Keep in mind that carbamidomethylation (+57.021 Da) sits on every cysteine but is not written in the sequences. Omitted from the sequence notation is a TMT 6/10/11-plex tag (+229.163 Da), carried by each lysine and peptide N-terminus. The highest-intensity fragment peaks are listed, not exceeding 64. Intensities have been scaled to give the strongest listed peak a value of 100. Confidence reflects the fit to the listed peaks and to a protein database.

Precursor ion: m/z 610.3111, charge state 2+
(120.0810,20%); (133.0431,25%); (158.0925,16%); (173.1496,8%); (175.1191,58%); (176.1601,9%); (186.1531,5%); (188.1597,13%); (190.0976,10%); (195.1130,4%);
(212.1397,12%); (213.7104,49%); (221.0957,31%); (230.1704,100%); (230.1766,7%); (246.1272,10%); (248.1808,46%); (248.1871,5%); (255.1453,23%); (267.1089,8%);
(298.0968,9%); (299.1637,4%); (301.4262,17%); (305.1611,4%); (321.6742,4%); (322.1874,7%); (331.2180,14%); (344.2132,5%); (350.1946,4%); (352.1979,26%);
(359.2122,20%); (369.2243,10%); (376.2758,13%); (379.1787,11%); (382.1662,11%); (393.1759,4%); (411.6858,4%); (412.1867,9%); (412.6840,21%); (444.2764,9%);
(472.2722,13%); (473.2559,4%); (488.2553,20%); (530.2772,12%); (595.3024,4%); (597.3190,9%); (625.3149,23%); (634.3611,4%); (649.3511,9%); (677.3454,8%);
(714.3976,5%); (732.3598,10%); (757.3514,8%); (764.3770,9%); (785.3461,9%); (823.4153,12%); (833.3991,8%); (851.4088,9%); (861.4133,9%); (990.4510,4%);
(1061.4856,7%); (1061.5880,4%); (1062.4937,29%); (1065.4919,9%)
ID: EEHCIFR (confidence 55%); alternatively EEHCLFR (confidence 40%)
Mass alone cannot separate the I and L versions.
Measured neutral mass: 1218.608 Da
Assigned peaks, taking the likeliest candidate:
- imm F, 120.0810
- imm C(cam), 133.0431
- y1-NH3+, 158.0925
- y1+, 175.1191
- whole tag, 230.1704
- y2-NH3+, 305.1611
- y2+, 322.1874
- a1+, 331.2180
- b1+, 359.2122
- b4++, 393.1759
- b2+, 488.2553
- y4+, 595.3024
- a3+, 597.3190
- b3+, 625.3149
- y5+, 732.3598
- a4+, 757.3514
- b4+, 785.3461
Looks chimeric with: ENGFSSPPR (2+, m/z 610.32): y3+ 369.2243, b2+ 473.2559, b3+ 530.2772, b4+ 677.3454, b5+ 764.3770, b6+ 851.4088

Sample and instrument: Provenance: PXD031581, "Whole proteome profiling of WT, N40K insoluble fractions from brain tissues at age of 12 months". The biological source of the sample is Mus musculus. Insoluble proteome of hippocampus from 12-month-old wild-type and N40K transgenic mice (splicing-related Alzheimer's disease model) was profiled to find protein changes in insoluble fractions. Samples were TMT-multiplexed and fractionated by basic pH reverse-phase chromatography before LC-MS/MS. Sample details: run type: fraction series; material: hippocampus; time: 12 months of age; extract: RIPA-insoluble fraction (8 M urea, 2% SDS); tmt mix: wild type and N40K transgenic; fraction: 28. Proteolysis: trypsin. Tandem mass spectra were obtained on Q Exactive HF by means of HCD fragmentation.